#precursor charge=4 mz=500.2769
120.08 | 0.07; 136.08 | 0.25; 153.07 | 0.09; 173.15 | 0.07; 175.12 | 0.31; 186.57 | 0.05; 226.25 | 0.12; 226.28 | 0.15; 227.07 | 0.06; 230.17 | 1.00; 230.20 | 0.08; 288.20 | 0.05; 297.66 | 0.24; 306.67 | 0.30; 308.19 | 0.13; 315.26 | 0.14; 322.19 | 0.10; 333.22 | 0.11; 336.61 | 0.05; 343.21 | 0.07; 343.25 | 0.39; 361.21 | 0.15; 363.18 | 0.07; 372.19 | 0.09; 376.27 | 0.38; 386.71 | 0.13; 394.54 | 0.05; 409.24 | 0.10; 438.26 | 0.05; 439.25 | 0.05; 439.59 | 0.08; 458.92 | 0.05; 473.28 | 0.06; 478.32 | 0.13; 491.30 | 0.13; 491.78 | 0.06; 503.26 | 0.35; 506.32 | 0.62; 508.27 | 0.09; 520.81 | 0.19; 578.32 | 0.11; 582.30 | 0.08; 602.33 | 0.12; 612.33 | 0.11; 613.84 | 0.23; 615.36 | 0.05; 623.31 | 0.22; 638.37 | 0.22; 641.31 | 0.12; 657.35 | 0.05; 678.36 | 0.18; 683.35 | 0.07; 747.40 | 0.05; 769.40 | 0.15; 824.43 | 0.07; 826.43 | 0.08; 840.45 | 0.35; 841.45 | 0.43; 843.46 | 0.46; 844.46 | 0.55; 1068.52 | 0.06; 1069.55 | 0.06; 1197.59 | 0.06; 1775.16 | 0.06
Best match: (+229.16)-LYHEADK(+229.16)TYMLR - 0.99
Matched intensity: 43%
Source protein: TIP41-like protein (TIPRL, O75663)
Position in protein: 201-212
Species: Homo sapiens
Neutral mass: 1997.078 Da
Order taken from the database: Y9-M10
Peak identities:
230.17: whole tag
506.32: b2
843.46: b5
343.25: b1
175.12: y1
136.08: imm(Y)
613.84: y8²⁺
520.81: y6²⁺
678.36: y9²⁺
315.26: a1
386.71: b4²⁺
478.32: a2
578.32: y7²⁺
322.19: b3²⁺
439.59: b7³⁺+i
582.30: y4
683.35: y5
288.20: y2
439.25: b7³⁺

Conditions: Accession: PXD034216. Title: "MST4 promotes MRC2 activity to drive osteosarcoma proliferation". The specimen is from Homo sapiens. Experimental condition: strain: SaOS-2; material: osteosarcoma cells; tmt mix: MST4 overexpression and empty vector control, three replicates each. The sample was digested using trypsin. Acquisition details: instrument Orbitrap Fusion, fragmentation HCD.